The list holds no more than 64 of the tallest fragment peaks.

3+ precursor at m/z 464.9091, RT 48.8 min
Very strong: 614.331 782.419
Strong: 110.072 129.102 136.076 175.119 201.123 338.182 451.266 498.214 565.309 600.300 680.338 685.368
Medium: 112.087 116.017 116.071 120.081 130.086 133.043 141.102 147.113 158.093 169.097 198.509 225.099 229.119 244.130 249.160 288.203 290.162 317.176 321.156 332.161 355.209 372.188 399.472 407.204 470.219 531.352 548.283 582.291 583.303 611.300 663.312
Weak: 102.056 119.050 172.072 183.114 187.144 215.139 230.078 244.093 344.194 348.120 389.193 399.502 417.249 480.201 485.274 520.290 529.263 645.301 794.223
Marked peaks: {"y1 +R": 175.119, "y3 +LY": 451.266, "y4 +Y": 614.331, "y5 +A": 685.368, "y6 +P": 782.419, "b2 +HS": 225.099, "b3 +I": 338.182, "b4 +C(+57.02)": 498.214, "b5 +I": 611.300, "y1-NH3": 158.093, "y2-NH3": 321.156, "b4-H2O": 480.201, "a4": 470.219, "a5": 583.303, "int(PA-CO)": 141.102, "int(PA)": 169.097, "int(SI-H2O)": 183.114, "int(SI)": 201.123, "int(PAY)": 332.161, "immonium H": 110.072, "immonium R-NH3": 112.087, "immonium C(cam)": 133.043, "immonium Y": 136.076}
Sequence: HSIC(+57.02)IPAYLYR
Estimated probability: 99%
Elemental formula: C64H97N17O16S
Calculated monoisotopic mass: 1391.7020 Da
Precursor mass error: +2.5 ppm
Share of listed intensity explained: 58%
Backbone bonds with an ion: 8 of 10
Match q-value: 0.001
Source protein: Agenet-like domain-containing protein (A0A3Q0KGB7)
Protein positions: 226-236
Organism: Schistosoma mansoni
Stretches of unproven order: H1-S2, L9-Y10

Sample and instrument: Taxonomy: Schistosoma mansoni. The sample was digested using trypsin.